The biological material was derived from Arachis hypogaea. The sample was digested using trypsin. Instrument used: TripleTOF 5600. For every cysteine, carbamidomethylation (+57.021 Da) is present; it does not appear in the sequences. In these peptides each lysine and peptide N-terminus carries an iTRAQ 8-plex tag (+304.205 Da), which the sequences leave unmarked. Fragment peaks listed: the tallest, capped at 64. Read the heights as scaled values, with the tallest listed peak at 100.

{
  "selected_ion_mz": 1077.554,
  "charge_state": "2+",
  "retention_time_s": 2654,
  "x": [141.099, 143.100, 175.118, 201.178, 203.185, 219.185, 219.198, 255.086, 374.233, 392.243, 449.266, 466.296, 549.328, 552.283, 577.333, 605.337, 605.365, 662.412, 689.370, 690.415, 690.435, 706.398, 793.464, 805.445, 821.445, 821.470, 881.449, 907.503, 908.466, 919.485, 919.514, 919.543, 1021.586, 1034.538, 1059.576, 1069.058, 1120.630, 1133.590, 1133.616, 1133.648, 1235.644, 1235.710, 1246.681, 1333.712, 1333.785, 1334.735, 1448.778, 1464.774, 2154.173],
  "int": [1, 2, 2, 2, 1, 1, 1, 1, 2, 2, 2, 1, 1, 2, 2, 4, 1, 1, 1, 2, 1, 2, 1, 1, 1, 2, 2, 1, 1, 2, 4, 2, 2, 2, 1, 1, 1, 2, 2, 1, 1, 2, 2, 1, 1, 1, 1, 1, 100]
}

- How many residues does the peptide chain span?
  Its length is 17 residues.

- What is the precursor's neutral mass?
  2153.093 Da, from (m/z − 1.00728) × 2.

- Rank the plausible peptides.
  SGQLMSIVDNVTPGIYR
Estimated confidence: 99%

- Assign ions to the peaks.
  605.34 (y5); 919.51 (y8); 1133.59 (y10); 690.42 (b4); 392.24 (b1); 706.40 (y6); 449.27 (b2); 577.33 (b3); 1246.68 (y11); 175.12 (y1); 1034.54 (y9); 821.45 (b5); 908.47 (b6); 662.41 (a4); 1069.06 (parent-NH3^2); 689.37 (y6-NH3); 1464.77 (y13); 549.33 (a3); 1120.63 (b8); 1235.64 (b9); 1448.78 (b11); 805.45 (y7); 1333.71 (y12)